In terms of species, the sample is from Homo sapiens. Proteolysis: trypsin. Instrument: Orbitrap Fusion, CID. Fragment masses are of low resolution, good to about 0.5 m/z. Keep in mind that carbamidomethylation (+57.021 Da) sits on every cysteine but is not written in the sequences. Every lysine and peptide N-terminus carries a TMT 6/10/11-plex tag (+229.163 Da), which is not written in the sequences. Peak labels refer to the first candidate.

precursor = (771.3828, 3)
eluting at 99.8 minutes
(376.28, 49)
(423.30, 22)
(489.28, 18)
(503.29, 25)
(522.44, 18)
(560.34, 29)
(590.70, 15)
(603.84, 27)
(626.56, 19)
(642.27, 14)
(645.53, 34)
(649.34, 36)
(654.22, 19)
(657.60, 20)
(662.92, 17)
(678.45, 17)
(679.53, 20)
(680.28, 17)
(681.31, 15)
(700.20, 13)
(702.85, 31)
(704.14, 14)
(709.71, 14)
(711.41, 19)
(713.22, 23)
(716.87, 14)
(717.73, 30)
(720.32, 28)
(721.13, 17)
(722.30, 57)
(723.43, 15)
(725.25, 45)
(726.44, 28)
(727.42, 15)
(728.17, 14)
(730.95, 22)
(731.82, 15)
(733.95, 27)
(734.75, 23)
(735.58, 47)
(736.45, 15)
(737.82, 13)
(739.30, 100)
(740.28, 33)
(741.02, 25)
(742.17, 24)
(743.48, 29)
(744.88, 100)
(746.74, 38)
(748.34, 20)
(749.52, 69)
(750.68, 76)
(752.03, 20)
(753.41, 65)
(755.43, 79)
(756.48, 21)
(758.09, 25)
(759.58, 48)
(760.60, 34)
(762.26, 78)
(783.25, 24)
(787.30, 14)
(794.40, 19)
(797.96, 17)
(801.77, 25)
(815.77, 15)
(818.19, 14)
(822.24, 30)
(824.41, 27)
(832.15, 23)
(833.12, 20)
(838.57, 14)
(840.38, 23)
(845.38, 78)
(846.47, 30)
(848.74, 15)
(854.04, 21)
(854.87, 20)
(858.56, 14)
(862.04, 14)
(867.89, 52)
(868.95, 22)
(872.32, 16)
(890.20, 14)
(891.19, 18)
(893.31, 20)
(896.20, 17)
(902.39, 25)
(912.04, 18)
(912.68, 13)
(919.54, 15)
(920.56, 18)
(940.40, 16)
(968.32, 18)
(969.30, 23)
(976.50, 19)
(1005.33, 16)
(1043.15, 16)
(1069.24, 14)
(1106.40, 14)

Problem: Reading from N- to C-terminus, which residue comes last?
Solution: Lysine, i.e. K.

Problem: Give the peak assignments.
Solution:
376.28  y1 +K
489.28  y2 +I
649.34  y3 +C
748.34  y4 +V
845.38  y5 +P
1106.40  y7 +TC
720.32  y10²⁺ +GIY
976.50  y14²⁺
522.44  b7²⁺
603.84  b8²⁺ +Y
654.22  b9²⁺ +T
846.47  y5 13C

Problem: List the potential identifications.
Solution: MHMEDGIYTCPVCIK
P(correct): 0.99